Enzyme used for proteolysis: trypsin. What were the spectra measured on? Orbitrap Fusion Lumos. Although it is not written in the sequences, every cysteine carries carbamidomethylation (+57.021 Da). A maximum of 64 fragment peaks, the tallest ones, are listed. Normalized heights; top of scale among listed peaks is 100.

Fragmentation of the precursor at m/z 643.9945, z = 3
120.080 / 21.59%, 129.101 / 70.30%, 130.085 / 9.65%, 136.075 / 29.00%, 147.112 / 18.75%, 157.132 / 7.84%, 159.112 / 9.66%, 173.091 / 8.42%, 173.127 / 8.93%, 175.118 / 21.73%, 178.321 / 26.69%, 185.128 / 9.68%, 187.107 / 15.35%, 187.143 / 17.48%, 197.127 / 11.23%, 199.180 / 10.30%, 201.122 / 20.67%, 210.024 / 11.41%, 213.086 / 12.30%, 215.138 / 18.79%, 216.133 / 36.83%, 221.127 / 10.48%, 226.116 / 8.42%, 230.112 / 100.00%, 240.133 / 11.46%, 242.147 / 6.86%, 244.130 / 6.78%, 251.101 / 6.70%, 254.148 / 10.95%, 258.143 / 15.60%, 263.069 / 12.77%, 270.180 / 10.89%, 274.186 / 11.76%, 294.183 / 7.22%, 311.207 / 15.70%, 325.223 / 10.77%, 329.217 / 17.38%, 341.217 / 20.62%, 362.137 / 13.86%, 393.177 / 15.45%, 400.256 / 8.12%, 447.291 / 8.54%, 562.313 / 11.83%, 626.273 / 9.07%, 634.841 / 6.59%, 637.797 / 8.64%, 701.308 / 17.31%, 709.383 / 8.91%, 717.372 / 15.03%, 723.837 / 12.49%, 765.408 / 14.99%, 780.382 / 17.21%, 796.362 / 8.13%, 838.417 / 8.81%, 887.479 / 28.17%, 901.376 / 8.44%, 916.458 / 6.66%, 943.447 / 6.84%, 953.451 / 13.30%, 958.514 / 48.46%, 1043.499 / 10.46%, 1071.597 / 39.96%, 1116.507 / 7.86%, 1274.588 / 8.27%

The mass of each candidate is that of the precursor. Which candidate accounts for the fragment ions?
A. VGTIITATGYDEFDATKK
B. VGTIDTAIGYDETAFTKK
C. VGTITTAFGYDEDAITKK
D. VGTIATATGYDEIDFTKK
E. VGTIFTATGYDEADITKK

Candidate A.

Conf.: 99%
Peak assignments:
230.112  internal ATG
129.101  a2+
136.075  imm Y
120.080  imm F
147.112  y1+
780.382  y14++
258.143  b3+
393.177  internal ATGY
953.451  y8+
723.837  y13++
562.313  y5+
240.133  b3-H2O+
130.085  y1-NH3+
709.383  y6+
838.417  y7+
637.797  y11++
447.291  y4+
1274.588  y11+
1116.507  y9+